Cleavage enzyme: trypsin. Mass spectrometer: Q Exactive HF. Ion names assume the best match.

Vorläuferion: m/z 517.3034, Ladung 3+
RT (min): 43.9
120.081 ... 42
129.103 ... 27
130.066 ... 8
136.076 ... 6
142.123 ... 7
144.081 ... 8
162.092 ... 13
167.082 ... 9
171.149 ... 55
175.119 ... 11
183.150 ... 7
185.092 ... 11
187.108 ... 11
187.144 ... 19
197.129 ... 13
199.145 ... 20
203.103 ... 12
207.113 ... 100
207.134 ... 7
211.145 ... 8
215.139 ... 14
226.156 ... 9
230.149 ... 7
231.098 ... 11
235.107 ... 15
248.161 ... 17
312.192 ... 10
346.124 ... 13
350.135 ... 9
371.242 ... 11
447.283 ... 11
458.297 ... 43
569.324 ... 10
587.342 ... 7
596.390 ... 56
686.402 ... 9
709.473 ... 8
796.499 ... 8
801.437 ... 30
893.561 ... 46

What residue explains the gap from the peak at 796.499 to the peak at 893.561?
The two peaks differ by 97.062; this matches proline (P), residue mass 97.053.

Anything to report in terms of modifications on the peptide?
No, none.

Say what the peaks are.
171.149 a2 | 175.119 y1 | 199.145 b2 | 346.124 internal-TED | 371.242 y3 | 447.283 y8^2+ | 569.324 y10^2+ | 596.390 y5 | 709.473 y6 | 796.499 y7 | 893.561 y8

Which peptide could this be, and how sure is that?
#1 VVITEDPSLPKPVR (0.99)

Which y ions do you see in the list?
y1, y3, y5, y6, y7, y8 and y10.

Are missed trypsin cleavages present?
There are none.

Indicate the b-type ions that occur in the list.
b2.

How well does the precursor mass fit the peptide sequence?
The expected m/z is 517.3031, making the error +0.5 ppm.